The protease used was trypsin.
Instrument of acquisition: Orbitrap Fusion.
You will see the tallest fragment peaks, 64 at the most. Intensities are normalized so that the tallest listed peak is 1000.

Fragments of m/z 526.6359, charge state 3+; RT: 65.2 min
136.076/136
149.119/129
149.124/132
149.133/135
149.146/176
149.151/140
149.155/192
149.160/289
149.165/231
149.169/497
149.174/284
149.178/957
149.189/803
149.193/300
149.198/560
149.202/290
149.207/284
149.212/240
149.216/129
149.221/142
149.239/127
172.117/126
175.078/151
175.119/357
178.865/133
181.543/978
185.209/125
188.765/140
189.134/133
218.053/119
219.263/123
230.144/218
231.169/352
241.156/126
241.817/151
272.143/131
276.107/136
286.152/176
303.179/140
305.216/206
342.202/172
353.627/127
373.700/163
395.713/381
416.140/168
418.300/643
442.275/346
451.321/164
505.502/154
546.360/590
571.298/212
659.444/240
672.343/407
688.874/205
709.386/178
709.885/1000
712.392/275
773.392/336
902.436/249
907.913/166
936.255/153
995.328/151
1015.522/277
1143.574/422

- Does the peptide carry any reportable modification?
  Reportable modification: yes; a TMTpro tag on the N-terminus.

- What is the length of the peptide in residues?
  Peptide length = 10 residues.

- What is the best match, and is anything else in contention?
  * [+304.2071]-LQLETTERQR, 0.99

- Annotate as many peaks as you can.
  418.300 -> b1 | 546.360 -> b2 | 1143.574 -> y9-NH3 | 672.343 -> y5-NH3 | 395.713 -> y6²⁺ | 175.119 -> y1 | 773.392 -> y6-NH3 | 1015.522 -> y8-NH3 | 902.436 -> y7-NH3 | 659.444 -> b3 | 230.144 -> y3²⁺ | 571.298 -> y4-NH3 | 305.216 -> cleaved tag | 286.152 -> y2-NH3 | 303.179 -> y2

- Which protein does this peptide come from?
  Plectin (Plec, Q9QXS1), residues 1604 to 1613.

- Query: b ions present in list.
  b1, b2 and b3.